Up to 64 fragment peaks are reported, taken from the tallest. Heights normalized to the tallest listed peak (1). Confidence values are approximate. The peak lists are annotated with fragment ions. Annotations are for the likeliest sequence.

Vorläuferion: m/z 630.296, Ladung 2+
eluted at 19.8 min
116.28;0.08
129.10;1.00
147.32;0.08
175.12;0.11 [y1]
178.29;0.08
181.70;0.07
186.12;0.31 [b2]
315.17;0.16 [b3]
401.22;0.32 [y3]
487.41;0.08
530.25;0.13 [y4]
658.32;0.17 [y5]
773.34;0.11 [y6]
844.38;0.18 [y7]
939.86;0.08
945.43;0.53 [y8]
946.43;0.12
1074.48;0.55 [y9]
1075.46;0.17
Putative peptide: GKETADQEPER
ID confidence: very high, 99%
Mods: none
Backbone bonds with an ion: 8 of 10
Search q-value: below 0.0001
From protein: Probable ATP-dependent RNA helicase DDX27 (Ddx27, Q921N6)
Location: 606-616
Taxon: Mus musculus
Precursor neutral mass: 1258.577 Da
Stretches of unproven order: G1-K2, P9-E10

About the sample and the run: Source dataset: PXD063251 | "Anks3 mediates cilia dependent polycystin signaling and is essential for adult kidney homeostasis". Sample origin: Mus musculus. The study asks how Anks3 mediates cilia-dependent polycystin signaling in the kidney. Anks3 was immunoprecipitated from primary kidney cell cultures of an inducible Pkd1 conditional mouse line, with (Pkd1 knockout) or without (wild type) in vitro doxycycline induction, three mice each. The Anks3 interactors and phosphorylation changes were compared by label-free proteomics. Anti-Anks3 immunoprecipitation with Protein G magnetic beads; SDS-PAGE, 75 kDa band excised, in-gel reduction, alkylation and trypsin digestion; nanoACQUITY C18 nanoLC, Orbitrap HCD MS/MS, label-free quantitation, triplicate injections. Sample details: strain: Pkd1 flox/flox; Pax8rtTA; TetOCre; material: primary kidney cell culture; extract: anti-Anks3 immunoprecipitate, 75 kDa gel band. The sample was digested using trypsin. The instrument used was Q Exactive Plus.